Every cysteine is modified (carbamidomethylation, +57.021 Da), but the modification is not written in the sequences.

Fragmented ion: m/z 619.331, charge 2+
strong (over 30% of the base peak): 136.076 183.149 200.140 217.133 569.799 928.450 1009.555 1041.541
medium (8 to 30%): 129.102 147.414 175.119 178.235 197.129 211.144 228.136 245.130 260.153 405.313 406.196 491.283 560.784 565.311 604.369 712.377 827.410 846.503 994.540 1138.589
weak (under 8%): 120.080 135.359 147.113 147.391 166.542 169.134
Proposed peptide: VPITDFFGSVR
P(correct): 99%
Modified residues: none; Backbone bonds with an ion: 7 of 10; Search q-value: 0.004
Fragment annotation:
175.119 y1
565.311 y5
712.377 y6
827.410 y7
928.450 y8
1041.541 y9
1138.589 y10
569.799 y10^2
197.129 b2
169.134 a2
183.149 PI-CO internal
211.144 PI internal
120.080 imm F

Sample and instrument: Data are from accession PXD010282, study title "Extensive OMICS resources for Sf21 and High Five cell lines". The study's record names Spodoptera frugiperda and Trichoplusia ni. Conditions of this sample: strain: High Five; material: cells; extract: tryptic peptides, high pH reversed-phase prefractionated; method: MaxQuant Andromeda peak list, HCD FTMS. Proteolytic enzyme: trypsin. Fragment peaks have been charge-reduced to 1+ wherever their charge could be determined.